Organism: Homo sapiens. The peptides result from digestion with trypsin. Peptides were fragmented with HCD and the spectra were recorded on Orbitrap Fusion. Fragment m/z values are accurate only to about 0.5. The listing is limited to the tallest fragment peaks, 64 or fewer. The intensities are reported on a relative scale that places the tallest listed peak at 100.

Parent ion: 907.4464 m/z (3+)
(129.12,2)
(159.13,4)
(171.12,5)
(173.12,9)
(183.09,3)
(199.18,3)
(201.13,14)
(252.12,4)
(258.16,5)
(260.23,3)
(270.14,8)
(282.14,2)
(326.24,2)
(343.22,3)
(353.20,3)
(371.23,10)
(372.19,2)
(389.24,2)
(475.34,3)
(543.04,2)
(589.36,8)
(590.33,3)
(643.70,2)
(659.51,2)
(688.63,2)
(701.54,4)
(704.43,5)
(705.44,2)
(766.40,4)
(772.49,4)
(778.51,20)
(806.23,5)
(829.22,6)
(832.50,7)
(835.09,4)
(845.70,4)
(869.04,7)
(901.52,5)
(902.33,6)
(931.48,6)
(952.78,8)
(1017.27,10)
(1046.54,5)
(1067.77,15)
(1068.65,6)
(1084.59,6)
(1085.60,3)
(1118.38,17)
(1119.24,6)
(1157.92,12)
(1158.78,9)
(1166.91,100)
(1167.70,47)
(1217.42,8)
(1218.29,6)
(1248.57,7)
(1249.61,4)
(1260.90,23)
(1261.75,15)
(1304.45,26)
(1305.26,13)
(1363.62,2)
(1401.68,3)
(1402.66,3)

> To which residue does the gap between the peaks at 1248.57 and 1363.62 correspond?
The separation is 115.05, consistent with aspartate (D) at residue mass 115.03.

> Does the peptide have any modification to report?
No, nothing to report.

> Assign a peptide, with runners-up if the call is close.
ISSTPTTETIRGIDSDDVQDNSQLK - firm, 99%

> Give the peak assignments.
260.23 y2, 475.34 y4, 589.36 y5, 704.43 y6, 832.50 y7, 931.48 y8, 1046.54 y9, 1248.57 y11, 1363.62 y12, 845.70 y15^2, 952.78 y17^2, 1017.27 y18^2, 1067.77 y19^2, 1118.38 y20^2, 1217.42 y22^2, 1260.90 y23^2, 1304.45 y24^2, 201.13 b2, 389.24 b4, 129.12 y1-H2O, 183.09 b2-H2O, 270.14 b3-H2O, 173.12 a2, 371.23 b4-H2O or y3-NH3, 1166.91 y21^2 or b22^2, 590.33 y5 isotope, 705.44 y6 isotope, 1249.61 y11 isotope

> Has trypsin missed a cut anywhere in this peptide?
The peptide has 1, after R11.

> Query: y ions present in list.
y2, y4, y5, y6, y7, y8, y9, y11, y12, y15, y17, y18, y19, y20, y22, y23 and y24.

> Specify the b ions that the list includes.
b2 and b4.